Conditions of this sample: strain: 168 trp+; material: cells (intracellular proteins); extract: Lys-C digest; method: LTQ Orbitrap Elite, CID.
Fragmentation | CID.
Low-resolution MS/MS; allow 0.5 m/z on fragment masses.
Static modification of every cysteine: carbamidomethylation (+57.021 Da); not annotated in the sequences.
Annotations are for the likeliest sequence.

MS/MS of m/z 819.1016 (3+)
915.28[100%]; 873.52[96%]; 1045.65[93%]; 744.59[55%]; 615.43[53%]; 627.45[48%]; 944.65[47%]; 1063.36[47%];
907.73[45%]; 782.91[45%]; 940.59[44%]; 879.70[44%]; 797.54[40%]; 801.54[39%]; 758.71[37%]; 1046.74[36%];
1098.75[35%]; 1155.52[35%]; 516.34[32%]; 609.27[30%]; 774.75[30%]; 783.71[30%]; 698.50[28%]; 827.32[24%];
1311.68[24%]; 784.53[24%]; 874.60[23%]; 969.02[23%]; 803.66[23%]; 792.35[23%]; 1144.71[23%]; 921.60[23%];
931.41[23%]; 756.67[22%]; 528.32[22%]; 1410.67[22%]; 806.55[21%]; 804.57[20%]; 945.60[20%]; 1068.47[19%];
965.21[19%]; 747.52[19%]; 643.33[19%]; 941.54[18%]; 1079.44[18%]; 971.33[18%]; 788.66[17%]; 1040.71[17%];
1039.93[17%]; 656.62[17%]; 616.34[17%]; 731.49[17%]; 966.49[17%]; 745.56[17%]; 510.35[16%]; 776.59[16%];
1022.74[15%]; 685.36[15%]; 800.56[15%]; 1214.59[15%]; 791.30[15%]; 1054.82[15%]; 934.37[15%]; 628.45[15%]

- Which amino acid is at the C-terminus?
  Lysine, written K.

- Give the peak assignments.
  b(5)-18 510.35 | y(5) 516.34 | b(5) 528.32 | y(6) 615.43 | y(6) 13C 616.34 | b(6) 627.45 | b(6) 13C 628.45 | b(12)^2+ 656.62 | b(7) 698.50 | y(7) 744.59 | y(7) 13C 745.56 | b(14)-18^2+ 747.52 | b(14)^2+ 756.67 | y(14)^2+ 758.71 | y(8) 873.52 | y(8) 13C 874.60 | y(16)^2+ 879.70 | y(17)^2+ 915.28 | b(9) 940.59 | b(9) 13C 941.54 | y(9) 944.65 | y(9) 13C 945.60 | y(10) 1045.65 | y(10) 13C 1046.74 | b(20)^2+ 1063.36 | b(21)^2+ 1098.75 | y(11) 1144.71 | b(22)^2+ 1155.52 | b(12) 1311.68 | b(13) 1410.67

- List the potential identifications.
  SLVDLVAELNQEVTAEEVNAALK
How sure: high
Could also be: n/a

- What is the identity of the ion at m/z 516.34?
  m/z 516.34 is y(5): the last 5 residues (NAALK), charge 1+.

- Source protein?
  Glyceraldehyde-3-phosphate dehydrogenase 1 (gapA, P09124), residues 240 to 262.

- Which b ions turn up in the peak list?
  b5, b6, b7, b9, b12, b13, b14, b20, b21 and b22.